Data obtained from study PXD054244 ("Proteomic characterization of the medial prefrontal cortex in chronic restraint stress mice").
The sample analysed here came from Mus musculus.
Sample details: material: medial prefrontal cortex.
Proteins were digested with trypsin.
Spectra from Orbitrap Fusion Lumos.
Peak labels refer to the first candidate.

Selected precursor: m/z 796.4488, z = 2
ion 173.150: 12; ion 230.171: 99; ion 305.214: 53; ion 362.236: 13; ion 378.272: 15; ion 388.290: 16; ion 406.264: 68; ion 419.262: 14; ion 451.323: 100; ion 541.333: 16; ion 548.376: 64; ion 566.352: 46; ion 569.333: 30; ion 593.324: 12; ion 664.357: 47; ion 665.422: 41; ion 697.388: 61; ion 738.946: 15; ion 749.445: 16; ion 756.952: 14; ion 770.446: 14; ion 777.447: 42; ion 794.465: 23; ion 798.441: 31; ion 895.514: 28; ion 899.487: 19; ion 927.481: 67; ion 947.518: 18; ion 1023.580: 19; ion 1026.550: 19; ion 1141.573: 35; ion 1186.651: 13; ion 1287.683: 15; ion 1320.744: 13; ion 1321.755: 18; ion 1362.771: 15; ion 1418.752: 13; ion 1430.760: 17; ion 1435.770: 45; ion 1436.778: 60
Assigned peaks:
y1: 451.323
y2: 566.352
y3: 665.422
y4: 794.465
y5: 895.514
y6: 1023.580
y7: 1186.651
b1: 406.264
b2: 569.333
b3: 697.388
b4: 798.441
b5: 927.481
b6: 1026.550
b7: 1141.573
y4-17: 777.447
a1: 378.272
a2: 541.333
a4: 770.446
a5: 899.487
Sequences that fit:
#1 (+304.21)-TYQTEVDK(+304.21) [very strong, 99%]
Monoisotopic mass: 1590.8750 Da | Precursor mass error: +5.0 ppm | Bond coverage: 7 of 7 | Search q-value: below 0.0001 | Precursor neutral mass: 1590.883 Da